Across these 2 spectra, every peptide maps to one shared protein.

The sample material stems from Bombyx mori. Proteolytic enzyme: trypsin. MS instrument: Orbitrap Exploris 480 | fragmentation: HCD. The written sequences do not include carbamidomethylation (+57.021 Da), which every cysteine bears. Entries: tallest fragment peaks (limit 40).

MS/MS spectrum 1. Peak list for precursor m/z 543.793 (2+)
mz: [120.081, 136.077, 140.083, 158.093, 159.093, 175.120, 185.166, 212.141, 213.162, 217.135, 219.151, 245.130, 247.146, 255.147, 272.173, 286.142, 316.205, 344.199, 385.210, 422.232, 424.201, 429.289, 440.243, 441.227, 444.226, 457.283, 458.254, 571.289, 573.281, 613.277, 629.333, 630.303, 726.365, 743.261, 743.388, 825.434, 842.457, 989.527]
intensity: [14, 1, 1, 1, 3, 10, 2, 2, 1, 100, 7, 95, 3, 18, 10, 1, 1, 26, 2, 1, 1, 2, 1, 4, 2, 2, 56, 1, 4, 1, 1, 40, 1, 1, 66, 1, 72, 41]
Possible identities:
1) PFVLGDWPR [high, 99%]
Peak identities:
immonium F: 120.081
y1-NH3: 158.093
immonium W: 159.093
y1: 175.120
internal VL-CO: 185.166
internal VL: 213.162
a2: 217.135
internal FV-CO: 219.151
b2: 245.130
internal FV: 247.146
y2-NH3: 255.147
y2: 272.173
internal LGD: 286.142
a3: 316.205
b3: 344.199
internal VLGD: 385.210
a4: 429.289
y3-H2O: 440.243
y3-NH3: 441.227
b4: 457.283
y3: 458.254
y4: 573.281
y5-NH3: 613.277
b6: 629.333
y5: 630.303
y6-NH3: 726.365
y6: 743.388
y7-NH3: 825.434
y7: 842.457
y8: 989.527

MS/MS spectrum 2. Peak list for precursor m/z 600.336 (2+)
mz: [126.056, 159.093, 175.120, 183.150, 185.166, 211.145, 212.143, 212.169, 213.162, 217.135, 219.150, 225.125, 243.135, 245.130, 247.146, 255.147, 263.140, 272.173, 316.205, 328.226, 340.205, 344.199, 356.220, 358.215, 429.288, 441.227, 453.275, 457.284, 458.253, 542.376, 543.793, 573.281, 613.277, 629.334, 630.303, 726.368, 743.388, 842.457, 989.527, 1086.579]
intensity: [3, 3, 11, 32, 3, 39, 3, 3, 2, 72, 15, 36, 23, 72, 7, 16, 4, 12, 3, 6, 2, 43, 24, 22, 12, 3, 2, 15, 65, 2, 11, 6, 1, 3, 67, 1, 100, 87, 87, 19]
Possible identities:
1) LPFVLGDWPR [high, 99%]
Peak identities:
immonium W: 159.093
y1: 175.120
a2: 183.150
internal VL-CO: 185.166
b2: 211.145
internal VL: 213.162
internal PF-CO: 217.135
internal FV-CO: 219.150
internal PF: 245.130
internal FV: 247.146
y2-NH3: 255.147
y2: 272.173
b3-H2O: 340.205
internal PFV: 344.199
b3: 358.215
a4: 429.288
y3-NH3: 441.227
b4: 457.284
y3: 458.253
y9++: 543.793
y4: 573.281
y5-NH3: 613.277
internal PFVLGD: 629.334
y5: 630.303
y6-NH3: 726.368
y6: 743.388
y7: 842.457
y8: 989.527
y9: 1086.579

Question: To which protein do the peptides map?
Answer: Heat shock protein 20.8 (Hsp20.8A, Q9GN07).

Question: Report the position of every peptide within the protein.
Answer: LPFVLGDWPR (4-13), PFVLGDWPR (5-13).

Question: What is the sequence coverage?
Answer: The sequence coverage is 10 of 186 residues, equal to 5%.